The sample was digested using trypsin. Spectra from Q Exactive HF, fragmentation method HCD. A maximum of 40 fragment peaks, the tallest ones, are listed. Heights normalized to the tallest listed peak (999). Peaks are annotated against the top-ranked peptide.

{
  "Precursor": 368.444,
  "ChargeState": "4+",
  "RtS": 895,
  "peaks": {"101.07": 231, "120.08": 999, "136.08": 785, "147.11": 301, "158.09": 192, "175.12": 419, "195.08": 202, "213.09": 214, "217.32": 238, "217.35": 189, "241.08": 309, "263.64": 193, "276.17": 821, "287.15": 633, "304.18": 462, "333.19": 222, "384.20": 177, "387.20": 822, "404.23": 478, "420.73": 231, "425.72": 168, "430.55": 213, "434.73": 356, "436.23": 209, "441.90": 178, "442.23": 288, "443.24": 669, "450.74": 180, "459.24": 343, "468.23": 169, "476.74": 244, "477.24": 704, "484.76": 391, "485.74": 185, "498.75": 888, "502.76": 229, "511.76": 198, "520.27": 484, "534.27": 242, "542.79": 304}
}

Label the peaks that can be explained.
175.12 is y1 +R, 276.17 is y2 +T, 404.23 is y3 +Q, 459.24 is y8^2+, 502.76 is y9^2+ +S, 441.90 is y11^3+ +RY, 304.18 is b2 +FR, 384.20 is b6^2+, 434.73 is b7^2+ +T, 498.75 is b8^2+ +Q, 534.27 is b9^2+ +A, 158.09 is y1-17, 387.20 is y3-17, 450.74 is y8-17^2+, 287.15 is b2-17, 425.72 is b7-18^2+, 443.24 is internal GRTQ, 101.07 is immonium Q, 120.08 is immonium F, 136.08 is immonium Y

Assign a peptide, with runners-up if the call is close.
1. FRYSGRTQAQTR	almost certain

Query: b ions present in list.
b2, b6, b7, b8 and b9.

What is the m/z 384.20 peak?
m/z 384.20: b6^2+, the first 6 residues (FRYSGR), charge 2+.

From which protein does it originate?
Band 4.1-like protein 1 (Epb41l1, Q9Z2H5), residues 393 to 404 (shared; other genes: 4).